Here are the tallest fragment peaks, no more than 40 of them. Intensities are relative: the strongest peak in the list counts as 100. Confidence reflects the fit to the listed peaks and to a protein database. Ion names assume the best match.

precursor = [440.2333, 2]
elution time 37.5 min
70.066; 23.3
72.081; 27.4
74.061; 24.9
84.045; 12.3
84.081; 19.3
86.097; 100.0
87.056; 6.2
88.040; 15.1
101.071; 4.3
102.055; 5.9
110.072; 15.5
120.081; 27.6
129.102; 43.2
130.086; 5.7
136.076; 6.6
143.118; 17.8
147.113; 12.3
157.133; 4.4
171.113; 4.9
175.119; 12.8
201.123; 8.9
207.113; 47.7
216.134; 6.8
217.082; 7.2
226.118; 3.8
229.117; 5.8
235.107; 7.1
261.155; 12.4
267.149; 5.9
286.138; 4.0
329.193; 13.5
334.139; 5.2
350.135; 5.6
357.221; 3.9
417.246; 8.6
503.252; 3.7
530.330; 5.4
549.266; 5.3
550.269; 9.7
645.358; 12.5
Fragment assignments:
y_1 +K 147.113
y_2 +N 261.155
y_4 +GV 417.246
y_5 +I 530.330
y_6 +D 645.358
b_2 +SF 235.107
b_3 +D 350.135
y_1-H2O 129.102
y_1-NH3 130.086
a_2 207.113
internal IG-CO 143.118
internal IG 171.113
internal DI-CO 201.123
internal DI 229.117
internal DIG 286.138
imm(V) 72.081
imm(K-NH3) 84.081
imm(L/I) 86.097
imm(N) 87.056
imm(D) 88.040
imm(F) 120.081
Top candidate: SFDIGVNK (prob. 99%)
Monoisotopic mass: 878.4498 Da
Cleavages seen: 5 of 7
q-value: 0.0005
Observed mass: 878.452 Da

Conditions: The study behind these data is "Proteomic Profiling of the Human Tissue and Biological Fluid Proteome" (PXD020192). The sample originates from Homo sapiens. The sample: material: medulla oblongata; clinical group: normal. The protease here was trypsin. MS2 spectra: HCD, acquired on Q Exactive HF.